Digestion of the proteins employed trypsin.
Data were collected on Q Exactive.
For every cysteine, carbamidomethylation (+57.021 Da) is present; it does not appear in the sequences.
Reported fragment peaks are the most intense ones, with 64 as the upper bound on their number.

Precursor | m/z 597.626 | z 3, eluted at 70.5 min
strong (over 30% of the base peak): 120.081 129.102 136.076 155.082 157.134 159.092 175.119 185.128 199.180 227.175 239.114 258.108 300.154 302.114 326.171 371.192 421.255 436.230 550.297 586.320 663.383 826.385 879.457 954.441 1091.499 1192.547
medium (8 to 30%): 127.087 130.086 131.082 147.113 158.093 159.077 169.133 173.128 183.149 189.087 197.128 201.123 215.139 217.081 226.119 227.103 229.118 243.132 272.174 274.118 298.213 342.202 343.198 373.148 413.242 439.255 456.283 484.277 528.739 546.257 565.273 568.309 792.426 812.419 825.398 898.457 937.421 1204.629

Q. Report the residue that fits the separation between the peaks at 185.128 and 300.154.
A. gap=115.026; residue=aspartate (D); residue mass=115.027

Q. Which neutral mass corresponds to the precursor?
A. It is 1789.856 Da, since (m/z − 1.00728) × 3 gives that value.

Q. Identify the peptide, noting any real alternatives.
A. IADWLTHQGGFQ[+0.9840]GGFR
Match confidence: very strong, 99%

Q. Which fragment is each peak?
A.
| m/z | ion |
|---|---|
| 120.08 | imm(F) |
| 157.13 | a2 |
| 158.09 | y1-NH3 |
| 159.09 | imm(W) |
| 175.12 | y1 |
| 185.13 | b2 |
| 300.15 | b3 |
| 373.15 | internal ADW |
| 436.23 | y4 |
| 546.26 | y10++ |
| 565.27 | y5 |
| 826.39 | y8 |
| 937.42 | y9-NH3 |
| 954.44 | y9 |
| 1091.50 | y10 |
| 1192.55 | y11 |